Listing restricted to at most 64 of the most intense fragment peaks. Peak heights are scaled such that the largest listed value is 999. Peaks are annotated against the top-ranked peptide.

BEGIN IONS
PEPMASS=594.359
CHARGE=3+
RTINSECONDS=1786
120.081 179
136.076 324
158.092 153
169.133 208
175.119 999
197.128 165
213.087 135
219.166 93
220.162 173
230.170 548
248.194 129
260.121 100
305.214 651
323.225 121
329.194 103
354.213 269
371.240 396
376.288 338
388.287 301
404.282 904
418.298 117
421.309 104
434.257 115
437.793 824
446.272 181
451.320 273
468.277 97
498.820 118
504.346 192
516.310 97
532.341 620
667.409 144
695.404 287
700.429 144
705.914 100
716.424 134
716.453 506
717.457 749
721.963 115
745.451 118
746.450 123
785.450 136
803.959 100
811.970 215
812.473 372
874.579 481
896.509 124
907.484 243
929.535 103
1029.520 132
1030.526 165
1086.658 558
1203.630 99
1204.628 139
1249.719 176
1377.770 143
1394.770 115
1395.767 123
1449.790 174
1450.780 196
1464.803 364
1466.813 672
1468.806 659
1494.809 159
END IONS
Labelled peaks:
immonium Y: 136.08
y(1)-NH3: 158.09
internal PV-CO: 169.13
y(1): 175.12
internal PV: 197.13
internal PD: 213.09
whole tag: 305.21
y(3)-NH3: 354.21
y(3): 371.24
a(1): 376.29
b(1): 404.28
y(5)^2: 437.79
a(2): 504.35
b(2): 532.34
a(3): 667.41
b(3): 695.40
b(7)^2: 705.91
internal PDAK(tmtpro): 716.42
y(5): 874.58
b(5): 907.48
y(7): 1086.66
y(8): 1249.72
y(9): 1377.77
Suggested sequence: (tmtpro)-VQYPDAK(tmtpro)PVR
Chance of being right: 99%
Chemical formula: C69[13C]14H135N17[15N]4O21
Cleavages seen: 6 of 9
Source protein: RBR-type E3 ubiquitin transferase (Arih1, A0A8I5ZSJ6)
Position in protein: 285-294
Taxon: Rattus norvegicus
Measured neutral mass: 1780.055 Da

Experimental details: Taxonomy: Rattus norvegicus. Sample conditions: material: whole brain. Protease for the digest: trypsin. Which instrument and fragmentation? Orbitrap Fusion and HCD.